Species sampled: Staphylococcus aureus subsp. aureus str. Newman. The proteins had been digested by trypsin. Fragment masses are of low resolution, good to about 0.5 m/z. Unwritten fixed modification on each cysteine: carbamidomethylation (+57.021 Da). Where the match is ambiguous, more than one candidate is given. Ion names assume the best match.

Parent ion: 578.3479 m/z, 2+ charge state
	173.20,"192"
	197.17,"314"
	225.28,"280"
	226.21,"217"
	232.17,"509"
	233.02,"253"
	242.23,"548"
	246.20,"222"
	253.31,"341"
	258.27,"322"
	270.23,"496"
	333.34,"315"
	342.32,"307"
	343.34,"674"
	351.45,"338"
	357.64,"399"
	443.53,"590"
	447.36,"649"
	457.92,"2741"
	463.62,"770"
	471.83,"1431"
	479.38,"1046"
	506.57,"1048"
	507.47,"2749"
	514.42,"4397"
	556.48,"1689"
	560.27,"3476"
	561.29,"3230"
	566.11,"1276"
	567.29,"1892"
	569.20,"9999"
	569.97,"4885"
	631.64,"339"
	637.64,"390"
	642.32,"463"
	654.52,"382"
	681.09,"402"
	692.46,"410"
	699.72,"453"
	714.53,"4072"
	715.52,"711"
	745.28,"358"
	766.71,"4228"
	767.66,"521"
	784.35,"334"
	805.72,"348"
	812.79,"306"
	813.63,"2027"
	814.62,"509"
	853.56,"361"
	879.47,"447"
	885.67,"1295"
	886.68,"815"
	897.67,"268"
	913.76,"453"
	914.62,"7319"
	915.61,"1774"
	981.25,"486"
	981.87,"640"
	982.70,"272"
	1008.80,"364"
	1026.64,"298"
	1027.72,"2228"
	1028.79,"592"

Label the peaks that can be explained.
y(4) (567.29), y(5) +F (714.53), y(6) +V (813.63), y(7) +T (914.62), y(7)++ (457.92), y(8) +I (1027.72), y(8)++ (514.42), b(2) +KI (242.23), b(3) +T (343.34), b(7) (853.56), y(7)-NH3 (897.67), b(2)-NH3 (225.28), parent-H2O++ (569.20), y(5) iso1 (715.52), y(6) iso1 (814.62), y(7) iso1 (915.61), y(8) iso1 (1028.79)

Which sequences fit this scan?
KITVFTYKR (confidence 0.99)

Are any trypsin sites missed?
2, after K1 and K8.

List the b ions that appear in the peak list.
b2, b3 and b7.